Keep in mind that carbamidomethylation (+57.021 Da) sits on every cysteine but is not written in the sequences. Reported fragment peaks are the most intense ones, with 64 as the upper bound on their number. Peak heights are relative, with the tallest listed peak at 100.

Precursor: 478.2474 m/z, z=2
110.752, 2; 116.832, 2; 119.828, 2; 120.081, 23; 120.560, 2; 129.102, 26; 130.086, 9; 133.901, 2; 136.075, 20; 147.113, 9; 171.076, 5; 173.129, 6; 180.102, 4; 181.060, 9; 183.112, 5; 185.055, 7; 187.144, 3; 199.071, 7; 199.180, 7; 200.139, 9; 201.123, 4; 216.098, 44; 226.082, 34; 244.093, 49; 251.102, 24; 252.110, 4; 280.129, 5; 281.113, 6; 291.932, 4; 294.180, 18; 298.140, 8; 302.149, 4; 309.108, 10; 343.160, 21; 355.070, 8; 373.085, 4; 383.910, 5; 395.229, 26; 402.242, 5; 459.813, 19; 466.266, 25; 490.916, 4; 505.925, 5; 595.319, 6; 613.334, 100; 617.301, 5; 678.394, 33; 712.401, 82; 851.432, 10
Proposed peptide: NEVFATFK
Match confidence: confident, 99%
Chemical formula: C45H66N10O13; Monoisotopic mass: 954.4811 Da; Matched intensity: 65%; Organism: Homo sapiens; Precursor neutral mass: 954.480 Da; Stretches of unproven order: N1-E2
Interpreted peaks:
110.752, 2 (none); 116.832, 2 (none); 119.828, 2 (none); 120.081, 23 (Imm-F); 120.560, 2 (none); 129.102, 26 (y1-H2O); 130.086, 9 (y1-NH3); 133.901, 2 (none); 136.075, 20 (none); 147.113, 9 (y1); 171.076, 5 (none); 173.129, 6 (none); 180.102, 4 (none); 181.060, 9 (none); 183.112, 5 (none); 185.055, 7 (none); 187.144, 3 (none); 199.071, 7 (none); 199.180, 7 (none); 200.139, 9 (none); 201.123, 4 (none); 216.098, 44 (a2); 226.082, 34 (b2-H2O); 244.093, 49 (b2); 251.102, 24 (none); 252.110, 4 (none); 280.129, 5 (none); 281.113, 6 (none); 291.932, 4 (none); 294.180, 18 (y2); 298.140, 8 (none); 302.149, 4 (none); 309.108, 10 (none); 343.160, 21 (b3); 355.070, 8 (none); 373.085, 4 (none); 383.910, 5 (none); 395.229, 26 (y3); 402.242, 5 (none); 459.813, 19 (none); 466.266, 25 (y4); 490.916, 4 (none); 505.925, 5 (none); 595.319, 6 (y5-H2O); 613.334, 100 (y5); 617.301, 5 (none); 678.394, 33 (none); 712.401, 82 (y6); 851.432, 10 (none)

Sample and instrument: The origin of the sample is Homo sapiens. The fragmentation method was HCD.